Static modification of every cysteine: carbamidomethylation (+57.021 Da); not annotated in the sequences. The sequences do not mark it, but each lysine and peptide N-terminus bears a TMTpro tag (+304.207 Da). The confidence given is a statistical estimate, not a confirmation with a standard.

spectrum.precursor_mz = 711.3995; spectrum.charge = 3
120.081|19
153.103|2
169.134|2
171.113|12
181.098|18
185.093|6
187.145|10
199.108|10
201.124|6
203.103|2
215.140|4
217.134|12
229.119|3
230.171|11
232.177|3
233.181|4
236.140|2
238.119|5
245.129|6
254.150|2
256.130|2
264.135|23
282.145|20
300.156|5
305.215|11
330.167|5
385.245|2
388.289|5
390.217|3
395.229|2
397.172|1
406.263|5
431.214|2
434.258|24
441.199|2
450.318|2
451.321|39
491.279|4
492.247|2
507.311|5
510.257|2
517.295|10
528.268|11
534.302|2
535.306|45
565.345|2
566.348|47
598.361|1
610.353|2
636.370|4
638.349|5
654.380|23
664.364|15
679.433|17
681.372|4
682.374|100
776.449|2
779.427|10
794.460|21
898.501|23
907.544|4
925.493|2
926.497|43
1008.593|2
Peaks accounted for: immonium F 120.081, int PT-CO 171.113, int PT-H2O 181.098, int TT-H2O 185.093, int TL-CO 187.145, int PT 199.108, int LD-CO 201.124, int TT 203.103, int TL 215.140, int FP-CO 217.134, int LD 229.119, int FP 245.129, int PTT-H2O 282.145, int PTT 300.156, whole tag 305.215, int TLD 330.167, a1 406.263, int TTLD 431.214, b1 434.258, y1 451.321, a2 507.311, b2-H2O 517.295, int PTTLD 528.268, b2 535.306, y2 566.348, a3 654.380, b3-H2O 664.364, y3 679.433, b3 682.374, y4-H2O 776.449, b4 779.427, y4 794.460, a5 898.501, y5 907.544, b5 926.497, y6 1008.593
Sequences that fit:
1. ETFPFPTTLDIDK (0.99)
Chemical formula: C87[13C]14H156N16[15N]4O29
Monoisotopic mass: 2131.1698 Da
Precursor error: +3.2 ppm
Share of listed intensity explained: 85%
Backbone bonds with an ion: 11 of 12
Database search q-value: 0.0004
Protein: Small membrane A-kinase anchor protein (C9h2orf88, A0ABK0LCK5)
Protein positions: 8-20
Species: Rattus norvegicus
Residues whose order the peaks leave open: P6-T7

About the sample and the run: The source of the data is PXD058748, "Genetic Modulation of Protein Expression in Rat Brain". The sample was taken from Rattus norvegicus. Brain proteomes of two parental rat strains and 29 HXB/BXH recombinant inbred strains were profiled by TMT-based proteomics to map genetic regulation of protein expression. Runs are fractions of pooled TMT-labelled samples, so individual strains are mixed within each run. Sample conditions: material: whole brain. The enzyme used for digestion was trypsin. Mass spectrometer: Orbitrap Fusion. Fragmentation method: HCD.